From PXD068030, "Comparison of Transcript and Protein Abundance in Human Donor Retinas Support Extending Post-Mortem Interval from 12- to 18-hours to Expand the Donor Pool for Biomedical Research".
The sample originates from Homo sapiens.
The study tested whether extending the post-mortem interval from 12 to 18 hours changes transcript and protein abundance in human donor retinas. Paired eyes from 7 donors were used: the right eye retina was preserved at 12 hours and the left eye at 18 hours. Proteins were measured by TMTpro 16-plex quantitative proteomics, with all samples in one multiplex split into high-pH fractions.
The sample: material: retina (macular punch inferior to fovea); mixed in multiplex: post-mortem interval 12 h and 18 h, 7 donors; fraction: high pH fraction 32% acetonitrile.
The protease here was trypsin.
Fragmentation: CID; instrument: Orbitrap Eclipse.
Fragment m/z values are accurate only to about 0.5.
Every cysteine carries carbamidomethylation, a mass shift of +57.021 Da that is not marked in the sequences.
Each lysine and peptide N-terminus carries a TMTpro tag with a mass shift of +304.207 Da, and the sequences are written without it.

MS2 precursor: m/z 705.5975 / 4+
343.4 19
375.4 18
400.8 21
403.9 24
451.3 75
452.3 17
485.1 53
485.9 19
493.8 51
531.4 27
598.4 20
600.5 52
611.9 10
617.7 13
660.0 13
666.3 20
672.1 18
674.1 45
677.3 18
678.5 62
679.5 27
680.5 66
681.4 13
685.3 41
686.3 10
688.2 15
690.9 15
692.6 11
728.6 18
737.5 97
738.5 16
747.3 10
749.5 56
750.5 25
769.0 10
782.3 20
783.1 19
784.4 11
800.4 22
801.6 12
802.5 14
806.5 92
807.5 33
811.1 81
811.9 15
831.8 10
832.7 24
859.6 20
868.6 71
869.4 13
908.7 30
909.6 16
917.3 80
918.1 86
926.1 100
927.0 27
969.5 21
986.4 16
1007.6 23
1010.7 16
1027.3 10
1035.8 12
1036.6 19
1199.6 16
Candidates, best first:
* LLFAGYDDFNCNVWDSM(ox)K, 99%
Modifications: oxidation on M17
Calculated monoisotopic mass: 2818.3592 Da
Bond coverage: 13 of 17
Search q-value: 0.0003
Neutral mass: 2818.361 Da
Assignments:
343.4 19 y3^2+
375.4 18 none
400.8 21 none
403.9 24 none
451.3 75 y1
452.3 17 y1 isotope
485.1 53 none
485.9 19 none
493.8 51 y5^2+
531.4 27 b2
598.4 20 y2
600.5 52 y7^2+ or b8^2+
611.9 10 none
617.7 13 none
660.0 13 none
666.3 20 none
672.1 18 none
674.1 45 b9^2+
677.3 18 none
678.5 62 b3
679.5 27 b3 isotope
680.5 66 y8^2+
681.4 13 none
685.3 41 y3
686.3 10 y3 isotope
688.2 15 none
690.9 15 none
692.6 11 none
728.6 18 none
737.5 97 y9^2+
738.5 16 none
747.3 10 none
749.5 56 b4
750.5 25 b4 isotope
769.0 10 none
782.3 20 none
783.1 19 none
784.4 11 none
800.4 22 y4
801.6 12 none
802.5 14 none
806.5 92 b5
807.5 33 b5 isotope
811.1 81 y10^2+ or b11^2+
811.9 15 none
831.8 10 none
832.7 24 none
859.6 20 none
868.6 71 y11^2+
869.4 13 none
908.7 30 b13-H2O^2+
909.6 16 none
917.3 80 b13^2+
918.1 86 none
926.1 100 y12^2+
927.0 27 none
969.5 21 b6
986.4 16 y5
1007.6 23 y13^2+
1010.7 16 b14^2+
1027.3 10 none
1035.8 12 y14^2+
1036.6 19 none
1199.6 16 y7 or b8